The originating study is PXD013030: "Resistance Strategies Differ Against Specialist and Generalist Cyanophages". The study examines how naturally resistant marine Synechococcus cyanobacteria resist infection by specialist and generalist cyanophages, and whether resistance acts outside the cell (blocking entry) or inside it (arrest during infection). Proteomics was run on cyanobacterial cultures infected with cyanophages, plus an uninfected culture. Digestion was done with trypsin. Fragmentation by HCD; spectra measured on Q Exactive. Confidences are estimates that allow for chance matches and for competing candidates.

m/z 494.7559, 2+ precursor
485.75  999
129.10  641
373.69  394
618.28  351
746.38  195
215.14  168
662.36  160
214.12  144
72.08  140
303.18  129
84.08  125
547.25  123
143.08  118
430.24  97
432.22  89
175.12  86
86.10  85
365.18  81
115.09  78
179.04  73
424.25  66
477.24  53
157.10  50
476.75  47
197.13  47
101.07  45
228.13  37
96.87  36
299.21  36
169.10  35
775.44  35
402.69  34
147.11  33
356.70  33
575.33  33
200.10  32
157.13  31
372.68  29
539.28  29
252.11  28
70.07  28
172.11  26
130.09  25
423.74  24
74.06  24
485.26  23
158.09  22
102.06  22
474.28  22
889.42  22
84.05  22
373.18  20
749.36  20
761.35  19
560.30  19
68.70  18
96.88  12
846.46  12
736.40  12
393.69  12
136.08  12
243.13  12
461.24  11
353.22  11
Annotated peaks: 175.12 -> y1; 303.18 -> y2; 432.22 -> y3; 547.25 -> y4; 618.28 -> y5; 746.38 -> y6; 373.69 -> y6++; 430.24 -> y7++; 243.13 -> b2; 158.09 -> y1-NH3; 365.18 -> y6-NH3++; 353.22 -> b3-H2O; 424.25 -> b4-H2O; 539.28 -> b5-H2O; 102.06 -> a1; 215.14 -> a2; 485.75 -> precursor-H2O++; 84.05 -> imm. E-H2O; 84.08 -> imm. K-NH3; 86.10 -> imm. L/I; 101.07 -> imm. Q
Proposed sequence: EIKADEQR
How sure: 99%
Chemical formula: C40H69N13O16; Calculated monoisotopic mass: 987.4985 Da; Precursor error: -1.3 ppm; Matched intensity: 57%; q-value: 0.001; Neutral mass: 987.497 Da; Order taken from the database: none